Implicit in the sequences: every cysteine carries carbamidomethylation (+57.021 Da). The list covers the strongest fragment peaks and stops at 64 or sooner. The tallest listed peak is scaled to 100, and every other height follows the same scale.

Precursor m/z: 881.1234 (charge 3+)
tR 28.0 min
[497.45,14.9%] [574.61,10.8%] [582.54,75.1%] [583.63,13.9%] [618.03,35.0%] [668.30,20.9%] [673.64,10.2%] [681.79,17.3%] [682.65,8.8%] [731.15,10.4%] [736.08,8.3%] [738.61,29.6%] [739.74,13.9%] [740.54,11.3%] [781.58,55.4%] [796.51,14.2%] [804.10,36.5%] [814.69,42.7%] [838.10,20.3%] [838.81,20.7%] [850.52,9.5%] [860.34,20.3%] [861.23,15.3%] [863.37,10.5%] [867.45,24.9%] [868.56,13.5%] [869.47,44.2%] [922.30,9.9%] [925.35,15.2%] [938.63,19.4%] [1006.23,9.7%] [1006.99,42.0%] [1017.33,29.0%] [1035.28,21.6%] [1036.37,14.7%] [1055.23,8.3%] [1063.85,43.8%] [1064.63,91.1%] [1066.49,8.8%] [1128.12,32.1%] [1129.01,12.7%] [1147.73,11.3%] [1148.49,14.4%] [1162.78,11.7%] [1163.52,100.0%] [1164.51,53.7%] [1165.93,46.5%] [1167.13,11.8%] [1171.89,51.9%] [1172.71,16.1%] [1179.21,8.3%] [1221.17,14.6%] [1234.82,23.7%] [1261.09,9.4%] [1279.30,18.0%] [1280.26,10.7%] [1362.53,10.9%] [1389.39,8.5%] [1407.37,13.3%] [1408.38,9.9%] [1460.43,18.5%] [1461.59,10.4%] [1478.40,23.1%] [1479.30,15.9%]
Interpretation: EAVSKDYEIMLQAPQAAQGNPKPR (99%)
Mods: none; Chemical formula: C114H185N33O37S; Error: +5.8 ppm; Explained intensity: 60%; Bond coverage: 17 of 23; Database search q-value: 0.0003; From protein: Beta-hexosaminidase Amuc_2136 (Amuc_2136, B2UPR7); Position in protein: 89-112; Taxon: Akkermansia muciniphila; Order not fixed by the main ion series: E1-A2, D6-Y7, G19-N20, P21-R24
Fragment matches:
497.45 → y4
582.54 → y11++
618.03 → y12++
668.30 → y6
681.79 → y13++
738.61 → y14++
781.58 → y21+++
796.51 → y7
804.10 → y15++
814.69 → y22+++
860.34 → y16++
867.45 → y8
868.56 → y8 M+1
922.30 → b8
925.35 → y17++
938.63 → y9
1006.99 → y18++ or b19-H2O++
1017.33 → b9-H2O
1035.28 → b9
1036.37 → b9 M+1
1063.85 → y19++
1066.49 → y10
1128.12 → y20++
1148.49 → b10-H2O
1163.52 → y11
1164.51 → y11 M+1
1171.89 → y21++
1221.17 → y22++
1362.53 → y13

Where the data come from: organism=Akkermansia muciniphila ATCC BAA-835. Sample details: strain: Muc T (ATCC BAA-835); material: cells; genotype: wild type; medium: basal medium with 0.5% purified mucin; time: 15 h. Protein digestion was performed with trypsin. Fragmentation by CID; spectra measured on LTQ Orbitrap. Expect fragment mass errors of up to 0.5 m/z.